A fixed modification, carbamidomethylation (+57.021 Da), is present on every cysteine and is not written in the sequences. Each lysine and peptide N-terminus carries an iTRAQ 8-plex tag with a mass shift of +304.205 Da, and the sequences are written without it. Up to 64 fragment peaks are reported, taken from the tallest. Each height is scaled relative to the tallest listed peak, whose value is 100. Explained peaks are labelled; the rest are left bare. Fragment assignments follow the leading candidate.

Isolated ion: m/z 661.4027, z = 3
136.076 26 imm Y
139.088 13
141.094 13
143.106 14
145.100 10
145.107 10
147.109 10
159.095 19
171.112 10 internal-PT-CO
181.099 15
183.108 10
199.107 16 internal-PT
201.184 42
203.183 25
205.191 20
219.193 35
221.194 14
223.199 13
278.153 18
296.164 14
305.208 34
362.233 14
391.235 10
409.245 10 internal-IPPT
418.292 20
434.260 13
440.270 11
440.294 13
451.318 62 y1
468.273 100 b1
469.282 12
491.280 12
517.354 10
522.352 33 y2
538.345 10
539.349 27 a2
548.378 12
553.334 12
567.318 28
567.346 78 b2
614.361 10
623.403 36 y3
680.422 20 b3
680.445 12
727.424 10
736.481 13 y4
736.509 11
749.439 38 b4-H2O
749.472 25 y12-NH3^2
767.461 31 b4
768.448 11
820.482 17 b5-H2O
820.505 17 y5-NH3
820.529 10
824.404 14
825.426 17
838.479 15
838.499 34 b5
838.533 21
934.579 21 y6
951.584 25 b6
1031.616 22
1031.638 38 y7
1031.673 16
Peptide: YVISAIPPTLTAK
How sure: confident
Mods: only the fixed ones | Formula: C79[13C]14H156N20[15N]2O24 | Intensity explained: 50% | Protein: Amine oxidase (MAOA, A0ABI7VU70) | Position in protein: 867-879 | Protein's organism: Felis catus | Neutral mass: 1981.186 Da | Order taken from the database: P8-T9

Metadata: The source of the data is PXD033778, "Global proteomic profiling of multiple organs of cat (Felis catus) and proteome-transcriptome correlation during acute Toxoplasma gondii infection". Material from Felis catus was analysed. Conditions of this sample: time: 7 days post-infection. Digest: trypsin. For these measurements the instrument was TripleTOF 5600.